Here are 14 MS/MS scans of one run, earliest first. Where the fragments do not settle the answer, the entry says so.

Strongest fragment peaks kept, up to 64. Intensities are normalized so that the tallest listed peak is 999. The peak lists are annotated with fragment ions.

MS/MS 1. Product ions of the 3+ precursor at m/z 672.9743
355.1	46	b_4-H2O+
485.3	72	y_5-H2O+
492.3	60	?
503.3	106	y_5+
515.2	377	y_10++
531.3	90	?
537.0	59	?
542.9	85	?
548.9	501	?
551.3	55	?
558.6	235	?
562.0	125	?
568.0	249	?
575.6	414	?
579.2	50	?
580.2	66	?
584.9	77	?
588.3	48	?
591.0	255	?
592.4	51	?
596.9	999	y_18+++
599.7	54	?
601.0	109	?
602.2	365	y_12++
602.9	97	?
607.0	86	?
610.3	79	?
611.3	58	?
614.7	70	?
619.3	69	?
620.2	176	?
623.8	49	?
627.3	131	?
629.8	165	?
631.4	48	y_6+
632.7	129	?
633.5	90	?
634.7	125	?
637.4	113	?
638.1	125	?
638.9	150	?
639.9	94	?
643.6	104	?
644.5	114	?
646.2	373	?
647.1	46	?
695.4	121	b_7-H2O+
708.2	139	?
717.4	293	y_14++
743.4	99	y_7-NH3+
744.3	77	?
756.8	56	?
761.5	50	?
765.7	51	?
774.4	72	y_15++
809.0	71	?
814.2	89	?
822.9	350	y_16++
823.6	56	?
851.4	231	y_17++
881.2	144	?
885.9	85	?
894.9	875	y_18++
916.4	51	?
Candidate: EVSGPNETSSPGS(fo)EKPSGSR (70%)

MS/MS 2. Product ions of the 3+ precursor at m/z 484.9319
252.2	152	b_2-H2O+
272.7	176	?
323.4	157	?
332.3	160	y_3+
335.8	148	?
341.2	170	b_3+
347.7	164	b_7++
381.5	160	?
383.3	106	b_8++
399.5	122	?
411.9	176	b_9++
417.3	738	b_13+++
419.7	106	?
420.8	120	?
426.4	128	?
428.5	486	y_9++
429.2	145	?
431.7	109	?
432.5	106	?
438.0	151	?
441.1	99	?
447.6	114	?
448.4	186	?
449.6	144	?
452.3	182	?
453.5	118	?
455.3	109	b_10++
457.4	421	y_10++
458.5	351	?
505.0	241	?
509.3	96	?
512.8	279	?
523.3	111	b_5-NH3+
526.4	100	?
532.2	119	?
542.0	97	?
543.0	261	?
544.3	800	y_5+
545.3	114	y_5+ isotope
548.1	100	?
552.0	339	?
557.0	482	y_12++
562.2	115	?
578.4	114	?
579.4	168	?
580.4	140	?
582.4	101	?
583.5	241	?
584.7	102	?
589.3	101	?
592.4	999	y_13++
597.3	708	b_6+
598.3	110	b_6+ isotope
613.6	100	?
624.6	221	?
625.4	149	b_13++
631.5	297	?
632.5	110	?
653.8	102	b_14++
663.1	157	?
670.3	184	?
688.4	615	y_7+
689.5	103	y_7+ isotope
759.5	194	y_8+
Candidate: (fo)-LKAAQGPAGSPDKGK (85%)
Explained intensity: 52%

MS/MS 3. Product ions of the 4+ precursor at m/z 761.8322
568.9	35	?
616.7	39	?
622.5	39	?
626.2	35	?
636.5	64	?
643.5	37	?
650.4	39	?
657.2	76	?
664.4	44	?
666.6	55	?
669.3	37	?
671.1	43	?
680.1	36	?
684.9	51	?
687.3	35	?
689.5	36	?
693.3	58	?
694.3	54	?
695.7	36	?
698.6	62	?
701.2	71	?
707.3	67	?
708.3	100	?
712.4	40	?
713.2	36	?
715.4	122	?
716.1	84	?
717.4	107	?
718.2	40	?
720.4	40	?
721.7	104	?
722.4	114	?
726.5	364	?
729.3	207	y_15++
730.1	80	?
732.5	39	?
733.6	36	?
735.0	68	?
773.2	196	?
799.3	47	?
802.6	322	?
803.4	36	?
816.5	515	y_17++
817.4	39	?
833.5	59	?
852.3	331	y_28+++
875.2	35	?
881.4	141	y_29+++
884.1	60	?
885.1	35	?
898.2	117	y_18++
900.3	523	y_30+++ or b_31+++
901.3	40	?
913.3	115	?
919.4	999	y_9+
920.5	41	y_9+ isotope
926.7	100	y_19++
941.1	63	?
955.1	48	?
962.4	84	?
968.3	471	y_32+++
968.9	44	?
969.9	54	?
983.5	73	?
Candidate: AAFGGSGGRGSSSGGGYSSGSSSYGSGGRQSGS(fo)R (15%); else AAFGGSGGRGSSSGGGYSSGSSSYGSGGRQS(fo)GSR (15%); else AAFGGSGGRGSSSGGGYSSGSSSYGS(fo)GGRQSGSR (15%); else AAFGGSGGRGSSSGGGYSSGSSS(fo)YGSGGRQSGSR (10%)
The doubt is over which residue is modified.

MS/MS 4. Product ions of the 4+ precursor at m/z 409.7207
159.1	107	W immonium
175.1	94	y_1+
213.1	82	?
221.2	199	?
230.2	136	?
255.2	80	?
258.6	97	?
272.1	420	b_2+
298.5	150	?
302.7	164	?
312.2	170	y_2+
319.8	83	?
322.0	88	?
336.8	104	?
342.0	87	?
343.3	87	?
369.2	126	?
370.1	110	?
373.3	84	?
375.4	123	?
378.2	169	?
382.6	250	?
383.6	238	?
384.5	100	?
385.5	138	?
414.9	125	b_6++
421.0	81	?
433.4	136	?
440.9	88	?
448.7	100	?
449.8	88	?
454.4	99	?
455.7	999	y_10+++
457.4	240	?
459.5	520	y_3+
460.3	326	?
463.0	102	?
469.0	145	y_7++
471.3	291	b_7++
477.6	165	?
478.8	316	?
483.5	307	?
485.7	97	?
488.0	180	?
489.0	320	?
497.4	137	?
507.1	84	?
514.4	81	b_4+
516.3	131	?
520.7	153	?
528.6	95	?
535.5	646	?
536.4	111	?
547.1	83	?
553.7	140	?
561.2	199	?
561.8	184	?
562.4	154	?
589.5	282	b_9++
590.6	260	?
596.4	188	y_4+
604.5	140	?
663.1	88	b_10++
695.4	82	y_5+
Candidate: RDGK(cam)WQIVHFHR (50%); else (cam)-RDGKWQIVHFHR (10%); else RD(cam)GKWQIVHFHR (5%)
The doubt is over which residue is modified.

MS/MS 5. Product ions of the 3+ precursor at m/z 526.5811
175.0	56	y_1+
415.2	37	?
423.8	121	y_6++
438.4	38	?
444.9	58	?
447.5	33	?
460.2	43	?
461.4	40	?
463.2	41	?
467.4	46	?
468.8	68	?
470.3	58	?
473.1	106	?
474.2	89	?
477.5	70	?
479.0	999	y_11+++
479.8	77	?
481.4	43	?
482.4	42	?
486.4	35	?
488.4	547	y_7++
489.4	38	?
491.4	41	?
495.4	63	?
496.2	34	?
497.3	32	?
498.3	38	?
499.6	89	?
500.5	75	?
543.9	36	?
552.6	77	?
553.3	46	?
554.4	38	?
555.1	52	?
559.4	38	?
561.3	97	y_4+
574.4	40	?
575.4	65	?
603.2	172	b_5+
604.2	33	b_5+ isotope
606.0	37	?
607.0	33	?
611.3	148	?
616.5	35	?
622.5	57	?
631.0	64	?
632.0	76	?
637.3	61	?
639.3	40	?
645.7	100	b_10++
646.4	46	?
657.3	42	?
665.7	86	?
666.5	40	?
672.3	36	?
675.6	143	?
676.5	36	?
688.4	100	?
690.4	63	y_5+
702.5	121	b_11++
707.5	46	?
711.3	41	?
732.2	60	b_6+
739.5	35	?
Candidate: (fo)-DSSREERESWIR (65%); else DSS(fo)REERESWIR (20%)
The doubt is over which residue is modified.

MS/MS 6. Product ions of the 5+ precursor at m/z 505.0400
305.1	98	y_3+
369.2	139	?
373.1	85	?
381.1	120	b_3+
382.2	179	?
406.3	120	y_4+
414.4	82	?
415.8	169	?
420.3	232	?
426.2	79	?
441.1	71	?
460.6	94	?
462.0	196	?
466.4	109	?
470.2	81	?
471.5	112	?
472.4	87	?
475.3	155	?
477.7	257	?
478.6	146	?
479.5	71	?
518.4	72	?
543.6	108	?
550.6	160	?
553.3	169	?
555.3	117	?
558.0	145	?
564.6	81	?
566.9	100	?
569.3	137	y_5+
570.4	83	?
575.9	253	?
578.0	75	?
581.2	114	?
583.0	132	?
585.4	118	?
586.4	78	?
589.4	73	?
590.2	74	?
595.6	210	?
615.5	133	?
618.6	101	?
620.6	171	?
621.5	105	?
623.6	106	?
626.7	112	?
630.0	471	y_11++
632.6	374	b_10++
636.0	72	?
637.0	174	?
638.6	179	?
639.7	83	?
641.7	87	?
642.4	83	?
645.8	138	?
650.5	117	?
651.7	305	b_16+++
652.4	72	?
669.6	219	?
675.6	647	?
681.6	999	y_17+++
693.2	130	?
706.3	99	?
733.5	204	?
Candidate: (fo)-HNTVEQLHYIPGHHTC(cam)YTASK (80%)

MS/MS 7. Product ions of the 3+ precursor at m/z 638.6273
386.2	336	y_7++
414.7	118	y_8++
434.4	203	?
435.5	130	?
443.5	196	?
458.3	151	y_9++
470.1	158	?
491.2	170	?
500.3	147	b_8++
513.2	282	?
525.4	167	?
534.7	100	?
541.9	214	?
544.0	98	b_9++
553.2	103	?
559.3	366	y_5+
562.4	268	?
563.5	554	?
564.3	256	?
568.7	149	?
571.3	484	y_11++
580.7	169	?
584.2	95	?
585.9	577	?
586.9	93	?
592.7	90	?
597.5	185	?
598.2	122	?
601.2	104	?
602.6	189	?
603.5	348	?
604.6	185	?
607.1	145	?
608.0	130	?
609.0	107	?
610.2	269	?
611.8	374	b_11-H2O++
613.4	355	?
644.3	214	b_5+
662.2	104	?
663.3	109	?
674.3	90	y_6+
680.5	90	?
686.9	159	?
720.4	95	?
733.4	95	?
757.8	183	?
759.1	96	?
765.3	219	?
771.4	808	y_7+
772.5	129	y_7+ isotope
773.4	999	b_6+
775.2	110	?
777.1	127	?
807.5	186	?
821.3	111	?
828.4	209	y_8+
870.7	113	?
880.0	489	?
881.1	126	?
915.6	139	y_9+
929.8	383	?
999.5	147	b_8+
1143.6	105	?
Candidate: (fo)-LRDAC(cam)EPESGPDPSTVR (60%)

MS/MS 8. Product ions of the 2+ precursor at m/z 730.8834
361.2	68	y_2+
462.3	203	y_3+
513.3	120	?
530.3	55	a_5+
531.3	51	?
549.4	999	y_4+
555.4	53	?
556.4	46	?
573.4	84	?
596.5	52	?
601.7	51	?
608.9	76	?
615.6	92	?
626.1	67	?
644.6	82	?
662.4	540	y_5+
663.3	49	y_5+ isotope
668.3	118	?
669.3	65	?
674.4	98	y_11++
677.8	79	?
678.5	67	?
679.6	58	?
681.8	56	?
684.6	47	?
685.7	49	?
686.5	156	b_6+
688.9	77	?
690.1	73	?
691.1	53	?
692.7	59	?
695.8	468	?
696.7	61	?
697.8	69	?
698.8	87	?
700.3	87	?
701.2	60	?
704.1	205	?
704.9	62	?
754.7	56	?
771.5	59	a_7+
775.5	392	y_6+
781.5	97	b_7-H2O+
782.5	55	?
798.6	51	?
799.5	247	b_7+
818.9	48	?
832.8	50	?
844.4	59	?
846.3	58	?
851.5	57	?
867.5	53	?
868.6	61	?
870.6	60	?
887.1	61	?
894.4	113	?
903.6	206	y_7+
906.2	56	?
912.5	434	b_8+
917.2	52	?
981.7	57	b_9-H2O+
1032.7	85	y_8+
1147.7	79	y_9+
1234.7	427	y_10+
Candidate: ILSDEQLLSTE(cam)R (75%)

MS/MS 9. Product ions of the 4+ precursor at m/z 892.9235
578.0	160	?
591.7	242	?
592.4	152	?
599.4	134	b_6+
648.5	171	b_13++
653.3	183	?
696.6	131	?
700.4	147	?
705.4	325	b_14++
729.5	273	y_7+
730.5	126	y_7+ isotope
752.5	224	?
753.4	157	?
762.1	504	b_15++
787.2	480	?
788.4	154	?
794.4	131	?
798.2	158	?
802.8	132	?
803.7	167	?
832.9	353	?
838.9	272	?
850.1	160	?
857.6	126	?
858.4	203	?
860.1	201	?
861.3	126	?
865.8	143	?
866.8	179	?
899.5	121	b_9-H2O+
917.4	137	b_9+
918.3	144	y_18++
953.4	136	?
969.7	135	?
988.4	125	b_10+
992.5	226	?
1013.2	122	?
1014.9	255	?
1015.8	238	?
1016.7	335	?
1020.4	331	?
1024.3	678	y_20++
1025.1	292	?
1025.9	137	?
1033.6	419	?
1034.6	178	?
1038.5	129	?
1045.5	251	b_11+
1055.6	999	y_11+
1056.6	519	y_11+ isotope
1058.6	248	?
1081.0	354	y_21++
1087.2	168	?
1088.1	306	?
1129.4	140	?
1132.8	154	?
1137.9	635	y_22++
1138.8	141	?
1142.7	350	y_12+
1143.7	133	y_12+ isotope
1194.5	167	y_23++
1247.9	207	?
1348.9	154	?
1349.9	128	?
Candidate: (fo)-SGHSDSNGFAGHINLPDLVQQSHSPAGTPTEGLGR (45%); else S(fo)GHSDSNGFAGHINLPDLVQQSHSPAGTPTEGLGR (10%); else SGHS(fo)DSNGFAGHINLPDLVQQSHSPAGTPTEGLGR (10%); else SGHSDS(fo)NGFAGHINLPDLVQQSHSPAGTPTEGLGR (10%)
The doubt is over which residue is modified.

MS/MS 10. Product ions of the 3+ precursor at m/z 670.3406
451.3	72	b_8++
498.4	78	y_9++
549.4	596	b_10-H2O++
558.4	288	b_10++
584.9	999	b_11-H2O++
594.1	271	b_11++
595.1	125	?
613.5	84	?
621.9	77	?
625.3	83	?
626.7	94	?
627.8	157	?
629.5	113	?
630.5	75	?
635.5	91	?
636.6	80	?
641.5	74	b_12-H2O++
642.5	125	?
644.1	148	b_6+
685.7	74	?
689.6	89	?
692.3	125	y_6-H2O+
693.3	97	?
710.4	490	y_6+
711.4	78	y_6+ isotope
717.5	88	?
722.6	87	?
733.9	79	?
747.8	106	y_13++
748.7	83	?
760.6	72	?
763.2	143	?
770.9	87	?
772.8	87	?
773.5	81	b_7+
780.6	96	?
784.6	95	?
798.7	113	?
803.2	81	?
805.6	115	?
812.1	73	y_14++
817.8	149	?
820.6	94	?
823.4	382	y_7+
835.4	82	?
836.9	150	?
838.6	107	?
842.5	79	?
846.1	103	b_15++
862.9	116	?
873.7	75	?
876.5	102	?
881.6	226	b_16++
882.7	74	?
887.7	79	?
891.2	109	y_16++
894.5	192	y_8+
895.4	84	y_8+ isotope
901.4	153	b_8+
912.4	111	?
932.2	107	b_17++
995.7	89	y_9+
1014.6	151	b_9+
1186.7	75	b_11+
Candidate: (fo)-SLSAQEEKITALDEFATK (80%)

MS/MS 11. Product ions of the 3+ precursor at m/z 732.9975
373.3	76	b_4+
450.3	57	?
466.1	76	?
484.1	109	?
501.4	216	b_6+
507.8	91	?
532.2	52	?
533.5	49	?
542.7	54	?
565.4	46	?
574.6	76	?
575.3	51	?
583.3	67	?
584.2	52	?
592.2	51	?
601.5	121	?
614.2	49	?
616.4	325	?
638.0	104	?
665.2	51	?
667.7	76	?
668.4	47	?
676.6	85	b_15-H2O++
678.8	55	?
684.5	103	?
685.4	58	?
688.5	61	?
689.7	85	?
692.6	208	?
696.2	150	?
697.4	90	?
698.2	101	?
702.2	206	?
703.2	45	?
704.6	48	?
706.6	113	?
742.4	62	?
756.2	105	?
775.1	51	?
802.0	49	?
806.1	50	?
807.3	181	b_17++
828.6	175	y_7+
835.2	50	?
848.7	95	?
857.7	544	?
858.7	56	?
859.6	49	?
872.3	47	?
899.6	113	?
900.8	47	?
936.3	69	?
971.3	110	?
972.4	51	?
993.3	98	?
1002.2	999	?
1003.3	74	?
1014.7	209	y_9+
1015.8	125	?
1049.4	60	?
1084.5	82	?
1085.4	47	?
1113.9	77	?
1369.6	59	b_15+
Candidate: ADSVAGAIQSDPAEGS(fo)QESHGR (20%); else ADSVAGAIQSDPAEGSQES(fo)HGR (15%)
The doubt is over which residue is modified.

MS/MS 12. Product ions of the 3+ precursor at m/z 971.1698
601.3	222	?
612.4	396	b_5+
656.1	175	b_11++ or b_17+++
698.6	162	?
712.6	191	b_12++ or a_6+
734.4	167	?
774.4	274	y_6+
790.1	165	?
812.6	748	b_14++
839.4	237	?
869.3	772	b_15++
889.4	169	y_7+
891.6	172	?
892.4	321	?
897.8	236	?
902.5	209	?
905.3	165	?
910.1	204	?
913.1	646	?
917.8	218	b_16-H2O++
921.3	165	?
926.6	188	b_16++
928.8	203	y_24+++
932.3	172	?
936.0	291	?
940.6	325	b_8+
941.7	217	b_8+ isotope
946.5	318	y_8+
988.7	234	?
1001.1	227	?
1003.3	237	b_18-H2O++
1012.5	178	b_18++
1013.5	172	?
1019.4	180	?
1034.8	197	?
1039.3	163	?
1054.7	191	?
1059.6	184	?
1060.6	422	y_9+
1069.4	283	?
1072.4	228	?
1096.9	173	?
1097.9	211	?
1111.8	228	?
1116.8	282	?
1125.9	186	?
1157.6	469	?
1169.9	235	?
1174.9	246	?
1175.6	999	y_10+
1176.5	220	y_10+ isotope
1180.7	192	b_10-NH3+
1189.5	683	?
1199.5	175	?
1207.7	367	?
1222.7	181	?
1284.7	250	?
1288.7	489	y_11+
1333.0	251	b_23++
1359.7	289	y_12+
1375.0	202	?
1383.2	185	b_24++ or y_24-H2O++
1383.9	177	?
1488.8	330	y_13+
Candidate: KQEIIKVTEQLIEAIS(fo)NGDFESYTK (90%)
Explained intensity: 45%
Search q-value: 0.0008

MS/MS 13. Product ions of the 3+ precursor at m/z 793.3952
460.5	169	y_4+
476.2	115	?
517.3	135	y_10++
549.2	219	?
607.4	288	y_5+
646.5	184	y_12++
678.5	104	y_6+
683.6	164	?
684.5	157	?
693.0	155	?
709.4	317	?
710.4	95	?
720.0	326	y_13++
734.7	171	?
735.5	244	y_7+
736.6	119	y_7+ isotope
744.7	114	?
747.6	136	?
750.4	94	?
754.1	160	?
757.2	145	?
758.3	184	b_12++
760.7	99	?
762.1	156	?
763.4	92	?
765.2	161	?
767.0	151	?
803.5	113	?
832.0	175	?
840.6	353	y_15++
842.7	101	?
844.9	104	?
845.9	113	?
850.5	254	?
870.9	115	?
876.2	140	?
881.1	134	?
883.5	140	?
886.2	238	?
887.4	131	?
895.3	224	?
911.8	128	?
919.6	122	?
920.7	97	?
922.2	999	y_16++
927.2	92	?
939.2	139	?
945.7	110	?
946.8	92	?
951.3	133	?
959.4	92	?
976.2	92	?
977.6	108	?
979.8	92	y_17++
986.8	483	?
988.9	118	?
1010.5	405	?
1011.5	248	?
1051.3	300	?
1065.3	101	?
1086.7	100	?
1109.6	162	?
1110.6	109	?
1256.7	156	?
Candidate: FTD(cam)DYQLFEELGKGAFSVVR (40%); else FTDD(cam)YQLFEELGKGAFSVVR (20%); else (cam)-FTDDYQLFEELGKGAFSVVR (15%)
The doubt is over which residue is modified.

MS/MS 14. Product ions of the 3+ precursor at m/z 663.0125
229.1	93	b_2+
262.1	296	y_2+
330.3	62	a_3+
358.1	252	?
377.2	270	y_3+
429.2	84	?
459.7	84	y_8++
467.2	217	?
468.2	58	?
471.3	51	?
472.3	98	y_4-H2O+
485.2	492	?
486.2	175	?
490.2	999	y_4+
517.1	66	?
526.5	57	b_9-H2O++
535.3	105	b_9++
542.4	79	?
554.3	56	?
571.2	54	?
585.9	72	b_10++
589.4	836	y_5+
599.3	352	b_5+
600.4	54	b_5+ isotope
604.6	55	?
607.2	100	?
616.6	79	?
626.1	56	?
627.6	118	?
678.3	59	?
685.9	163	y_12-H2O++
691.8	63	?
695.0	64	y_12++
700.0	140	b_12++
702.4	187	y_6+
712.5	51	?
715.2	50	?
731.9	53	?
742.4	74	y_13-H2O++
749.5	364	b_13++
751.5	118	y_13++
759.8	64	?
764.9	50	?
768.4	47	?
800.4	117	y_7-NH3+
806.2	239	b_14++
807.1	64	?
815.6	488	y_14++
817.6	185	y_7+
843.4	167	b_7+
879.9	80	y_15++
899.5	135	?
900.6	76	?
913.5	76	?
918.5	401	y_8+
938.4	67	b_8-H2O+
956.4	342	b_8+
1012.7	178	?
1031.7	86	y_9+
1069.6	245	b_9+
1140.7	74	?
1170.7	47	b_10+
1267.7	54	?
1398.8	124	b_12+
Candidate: (fo)-SLEQLDELITDLVIDSR (80%); else S(fo)LEQLDELITDLVIDSR (5%)
The doubt is over which residue is modified.

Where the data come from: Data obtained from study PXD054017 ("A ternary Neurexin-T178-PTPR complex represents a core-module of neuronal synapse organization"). Species listed for the study: Mus musculus and Rattus norvegicus. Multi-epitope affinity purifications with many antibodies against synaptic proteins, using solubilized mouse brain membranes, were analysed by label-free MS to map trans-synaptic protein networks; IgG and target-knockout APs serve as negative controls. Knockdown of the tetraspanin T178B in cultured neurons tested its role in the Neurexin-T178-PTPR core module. Recorded for this sample: material: brain membrane fraction; treatment: affinity purification with anti-RTN4R; method: Orbitrap Elite, CID top10. enzyme=trypsin. Fragments were measured at unit resolution, so match them within 0.5 m/z.